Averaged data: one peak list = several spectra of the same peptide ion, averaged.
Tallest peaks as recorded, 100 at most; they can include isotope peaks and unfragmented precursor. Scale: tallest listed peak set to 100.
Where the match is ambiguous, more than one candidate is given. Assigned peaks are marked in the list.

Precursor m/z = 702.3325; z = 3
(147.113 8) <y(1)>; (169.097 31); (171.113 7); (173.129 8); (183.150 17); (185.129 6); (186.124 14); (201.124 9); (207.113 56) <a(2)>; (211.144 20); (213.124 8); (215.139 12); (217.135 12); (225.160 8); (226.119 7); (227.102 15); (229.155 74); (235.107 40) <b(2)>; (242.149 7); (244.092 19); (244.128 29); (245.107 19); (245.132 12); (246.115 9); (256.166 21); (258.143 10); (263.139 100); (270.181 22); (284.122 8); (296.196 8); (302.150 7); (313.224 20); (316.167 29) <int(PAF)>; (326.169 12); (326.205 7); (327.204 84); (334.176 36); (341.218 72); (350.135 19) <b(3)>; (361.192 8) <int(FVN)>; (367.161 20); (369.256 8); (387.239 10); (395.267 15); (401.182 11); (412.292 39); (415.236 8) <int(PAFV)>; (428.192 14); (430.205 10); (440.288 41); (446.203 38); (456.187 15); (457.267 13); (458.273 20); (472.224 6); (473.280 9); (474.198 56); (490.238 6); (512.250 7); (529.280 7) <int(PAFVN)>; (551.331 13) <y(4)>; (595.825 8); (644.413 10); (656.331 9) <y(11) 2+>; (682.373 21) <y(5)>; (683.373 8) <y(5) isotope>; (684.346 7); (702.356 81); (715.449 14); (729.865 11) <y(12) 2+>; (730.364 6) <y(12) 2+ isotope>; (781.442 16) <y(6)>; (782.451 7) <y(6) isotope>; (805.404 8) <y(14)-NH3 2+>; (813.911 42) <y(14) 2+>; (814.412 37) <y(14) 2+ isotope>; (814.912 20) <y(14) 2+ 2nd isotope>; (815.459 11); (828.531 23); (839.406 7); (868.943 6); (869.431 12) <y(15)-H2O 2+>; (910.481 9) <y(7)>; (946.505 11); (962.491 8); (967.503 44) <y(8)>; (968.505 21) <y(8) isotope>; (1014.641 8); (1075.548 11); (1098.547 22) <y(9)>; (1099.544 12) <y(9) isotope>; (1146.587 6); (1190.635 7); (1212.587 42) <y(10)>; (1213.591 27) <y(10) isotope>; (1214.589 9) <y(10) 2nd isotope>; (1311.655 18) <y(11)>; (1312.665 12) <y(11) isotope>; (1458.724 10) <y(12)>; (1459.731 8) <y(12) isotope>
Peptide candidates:
#1 YADQ(deam)PAFVNMGEVMTFRK (confident)
Modified residues: deamidation on Q4
Elemental formula: C94H141N23O28S2
From protein: Long-chain-fatty-acid--CoA ligase (fadD, P69451)
Species: Escherichia coli
Order taken from the database: Y1-A2, P5-A6, T15-R17

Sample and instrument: The sample analysed here came from Escherichia coli. Fragmentation was done with HCD.